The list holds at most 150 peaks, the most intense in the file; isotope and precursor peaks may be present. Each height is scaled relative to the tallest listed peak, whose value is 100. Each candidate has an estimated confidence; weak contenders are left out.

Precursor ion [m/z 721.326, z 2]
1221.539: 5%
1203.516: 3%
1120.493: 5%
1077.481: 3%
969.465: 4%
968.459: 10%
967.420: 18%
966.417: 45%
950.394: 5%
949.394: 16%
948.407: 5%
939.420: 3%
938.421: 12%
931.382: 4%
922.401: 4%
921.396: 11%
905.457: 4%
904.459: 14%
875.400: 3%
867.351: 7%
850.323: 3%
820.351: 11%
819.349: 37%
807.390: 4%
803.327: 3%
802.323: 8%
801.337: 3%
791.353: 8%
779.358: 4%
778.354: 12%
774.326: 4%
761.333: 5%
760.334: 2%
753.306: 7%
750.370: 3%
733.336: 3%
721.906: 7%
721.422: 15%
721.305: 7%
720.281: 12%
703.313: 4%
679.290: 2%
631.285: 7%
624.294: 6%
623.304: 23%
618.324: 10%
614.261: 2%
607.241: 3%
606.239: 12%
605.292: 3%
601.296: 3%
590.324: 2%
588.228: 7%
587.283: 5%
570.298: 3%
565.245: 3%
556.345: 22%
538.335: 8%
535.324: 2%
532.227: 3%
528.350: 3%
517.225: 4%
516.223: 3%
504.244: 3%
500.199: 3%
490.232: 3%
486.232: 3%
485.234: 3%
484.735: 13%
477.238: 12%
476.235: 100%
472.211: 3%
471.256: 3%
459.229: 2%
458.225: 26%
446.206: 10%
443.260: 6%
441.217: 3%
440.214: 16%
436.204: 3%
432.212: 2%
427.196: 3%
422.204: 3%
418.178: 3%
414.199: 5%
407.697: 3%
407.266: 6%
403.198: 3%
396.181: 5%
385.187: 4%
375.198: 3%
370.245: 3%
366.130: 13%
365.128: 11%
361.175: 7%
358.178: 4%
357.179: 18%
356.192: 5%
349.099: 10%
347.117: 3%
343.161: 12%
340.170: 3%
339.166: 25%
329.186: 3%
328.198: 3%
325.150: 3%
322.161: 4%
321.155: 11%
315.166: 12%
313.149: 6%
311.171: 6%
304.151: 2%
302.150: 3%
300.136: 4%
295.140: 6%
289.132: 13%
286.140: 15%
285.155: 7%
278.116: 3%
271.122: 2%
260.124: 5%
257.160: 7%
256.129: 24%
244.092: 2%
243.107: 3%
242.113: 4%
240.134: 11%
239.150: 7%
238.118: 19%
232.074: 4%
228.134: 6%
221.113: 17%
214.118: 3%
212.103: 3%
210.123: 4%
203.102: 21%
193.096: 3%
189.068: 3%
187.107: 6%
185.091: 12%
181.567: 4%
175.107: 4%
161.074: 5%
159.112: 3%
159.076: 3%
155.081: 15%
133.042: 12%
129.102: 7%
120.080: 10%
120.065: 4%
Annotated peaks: y1 = 120.065, y2 = 221.113, y5 = 476.235, y6 = 623.304, b2 = 189.068, b3 = 349.099, b5 = 606.239, b7 = 819.349, b8 = 966.417, b10 = 1120.493, b11 = 1221.539, y2-H2O = 203.102, y3-H2O = 304.151, y4-H2O = 361.175, y5-H2O = 458.225, y6-H2O = 605.292, b5-H2O = 588.228, b7-H2O = 801.337, b7-NH3 = 802.323, b8-H2O = 948.407, b8-NH3 = 949.394, a2 = 161.074, a7 = 791.353, a8 = 938.421, int(PGT-H2O) = 238.118, int(GTT-H2O) = 242.113, int(PGT) = 256.129, int(GTT) = 260.124, int(FPG) = 302.150, int(ENV-H2O) = 325.150, int(ENV) = 343.161, int(PGTT) = 357.179, int(FPGT) = 403.198, int(C[Carbamidomethyl]KE) = 418.178, int(KENV) = 471.256, int(ENVF) = 490.232, immonium F = 120.080, immonium C(cam) = 133.042, y5-H2O isotope = 459.229, y5 isotope = 477.238, b5 isotope = 607.241, b7-NH3 isotope = 803.327, b7 isotope = 820.351, a8 isotope = 939.420, b8-NH3 isotope = 950.394, b8 isotope = 967.420
Match: GMC[Carbamidomethyl]KENVFPGTTT - 99%
PTMs: carbamidomethylation on C3; Molecular formula: C60H96N16O21S2; Calculated mass: 1440.6377 Da; Share of listed intensity explained: 48%; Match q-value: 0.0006; Source protein: Protein kinase C gamma type (PRKCG, P05129); Location: 500-512

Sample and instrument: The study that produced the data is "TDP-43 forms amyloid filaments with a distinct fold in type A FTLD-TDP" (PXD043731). The origin of the sample is Homo sapiens. Protein cleavage by chymotrypsin. Spectra were acquired by HCD fragmentation; the instrument was Orbitrap Eclipse.